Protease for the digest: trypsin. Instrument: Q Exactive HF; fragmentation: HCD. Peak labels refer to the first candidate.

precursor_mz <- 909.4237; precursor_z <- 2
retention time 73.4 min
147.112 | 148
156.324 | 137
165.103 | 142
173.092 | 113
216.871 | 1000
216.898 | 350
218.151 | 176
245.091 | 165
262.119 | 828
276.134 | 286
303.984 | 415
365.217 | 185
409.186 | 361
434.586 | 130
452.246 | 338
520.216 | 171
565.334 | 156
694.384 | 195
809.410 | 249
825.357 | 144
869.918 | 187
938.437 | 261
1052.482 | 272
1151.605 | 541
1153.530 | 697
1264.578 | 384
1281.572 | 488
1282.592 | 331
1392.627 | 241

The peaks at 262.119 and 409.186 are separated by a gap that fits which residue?
The two peaks differ by 147.067; this matches phenylalanine (F), residue mass 147.068.

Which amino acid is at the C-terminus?
It is lysine (K).

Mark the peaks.
147.112 is y1, 218.151 is y2, 365.217 is y3, 452.246 is y4, 565.334 is y5, 694.384 is y6, 809.410 is y7, 938.437 is y8, 1052.482 is y9, 1153.530 is y10, 1281.572 is y11, 262.119 is b2, 409.186 is b3, 1264.578 is y11-NH3, 1392.627 is y12-NH3, 245.091 is b2-NH3, 520.216 is b4-NH3, 276.134 is FQ internal

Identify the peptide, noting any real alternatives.
FNFQQTNEDELSFAK
Match confidence: high, 99%
Close rivals: none in contention